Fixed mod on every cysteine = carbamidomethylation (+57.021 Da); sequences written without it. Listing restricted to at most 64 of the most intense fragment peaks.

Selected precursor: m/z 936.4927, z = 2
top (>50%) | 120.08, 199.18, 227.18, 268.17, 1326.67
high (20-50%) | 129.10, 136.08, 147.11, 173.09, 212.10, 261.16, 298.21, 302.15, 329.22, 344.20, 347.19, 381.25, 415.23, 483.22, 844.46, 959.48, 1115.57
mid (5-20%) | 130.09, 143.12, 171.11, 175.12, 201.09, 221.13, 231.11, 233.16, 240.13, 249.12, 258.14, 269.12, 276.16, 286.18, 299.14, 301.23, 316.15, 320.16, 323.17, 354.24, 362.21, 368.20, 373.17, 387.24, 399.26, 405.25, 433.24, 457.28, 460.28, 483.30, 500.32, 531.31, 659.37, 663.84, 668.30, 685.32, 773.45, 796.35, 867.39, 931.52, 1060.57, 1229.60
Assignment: LLATFPNGVDGQQALAEK, 99%
Mods: none | Precursor error: -4.3 ppm | Intensity explained: 71% | From protein: phosphoserine transaminase (ser-7, Q7RWH9) | Protein's organism: Neurospora crassa | Observed mass: 1870.971 Da | Residues whose order the peaks leave open: G8-V9, G11-Q12
Explained peaks: immonium F (120.08), y1-H2O (129.10), y1-NH3 (130.09), y1 (147.11), internal AT (173.09), a2 (199.18), internal AE (201.09), internal PN (212.10), internal TF-CO (221.13), b2 (227.18), internal TF-H2O (231.11), internal TF (249.12), y2-H2O (258.14), internal LAT-H2O (268.17), internal PNG (269.12), y2 (276.16), internal LAT (286.18), b3 (298.21), internal ATF-H2O (302.15), internal ATF (320.16), y3 (347.19), internal PNGV (368.20), b4-H2O (381.25), b4 (399.26), internal LATF (433.24), y4 (460.28), internal PNGVD (483.22), y5 (531.31), y6 (659.37), y13^2 (663.84), y8 (844.46), y9 (959.48), y11 (1115.57), y12 (1229.60), y13 (1326.67)

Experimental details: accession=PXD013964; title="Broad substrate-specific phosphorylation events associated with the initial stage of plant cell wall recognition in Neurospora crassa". Derived from Neurospora crassa. Conditions of this sample: strain: FGSC 2489; genotype: wild type; medium: Vogel's salts, pre-grown on 2% sucrose; treatment: D-galacturonic acid + L-rhamnose; dose: 1 mM each; time: 2 minute. Protein digestion was performed with trypsin. MS used: Q Exactive.